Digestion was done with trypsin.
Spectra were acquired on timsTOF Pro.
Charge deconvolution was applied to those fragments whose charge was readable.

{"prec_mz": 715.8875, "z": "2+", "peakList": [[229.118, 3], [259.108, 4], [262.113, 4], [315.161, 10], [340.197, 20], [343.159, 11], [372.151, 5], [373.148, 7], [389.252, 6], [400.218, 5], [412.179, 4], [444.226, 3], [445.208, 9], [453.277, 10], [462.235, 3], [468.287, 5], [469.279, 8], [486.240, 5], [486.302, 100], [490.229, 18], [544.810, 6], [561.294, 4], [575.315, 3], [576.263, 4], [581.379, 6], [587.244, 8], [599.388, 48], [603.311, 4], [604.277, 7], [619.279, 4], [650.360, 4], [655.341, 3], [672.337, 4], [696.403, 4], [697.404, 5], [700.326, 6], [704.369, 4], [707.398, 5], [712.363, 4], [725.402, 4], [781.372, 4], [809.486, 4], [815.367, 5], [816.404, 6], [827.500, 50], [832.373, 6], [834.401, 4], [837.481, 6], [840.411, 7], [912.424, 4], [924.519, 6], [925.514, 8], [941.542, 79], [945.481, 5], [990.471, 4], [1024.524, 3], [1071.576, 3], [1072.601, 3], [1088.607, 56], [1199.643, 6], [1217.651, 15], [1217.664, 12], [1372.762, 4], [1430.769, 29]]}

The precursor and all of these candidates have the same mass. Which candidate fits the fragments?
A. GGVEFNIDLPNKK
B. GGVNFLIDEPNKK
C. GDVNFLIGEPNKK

GGVEFNIDLPNKK, labeled A.

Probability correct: 99%
Peak annotations:
y4	486.302
y8	941.542
y9	1088.607
y7	827.500
y5	599.388
prec	1430.769
int PNK	340.197
b5	490.229
y10	1217.651
b4	343.159
y4-NH3	469.279
b6-NH3	587.244
b6	604.277
y10-H2O	1199.643
y3	389.252
y8-NH3	924.519
y9++	544.810
b7-NH3	700.326
b8	832.373
b8-NH3	815.367
b9	945.481
y7-H2O	809.486
y6-H2O	696.403
y11-NH3++	650.360
y9-NH3	1071.576
int VE	229.118
b10-H2O	1024.524
a5	462.235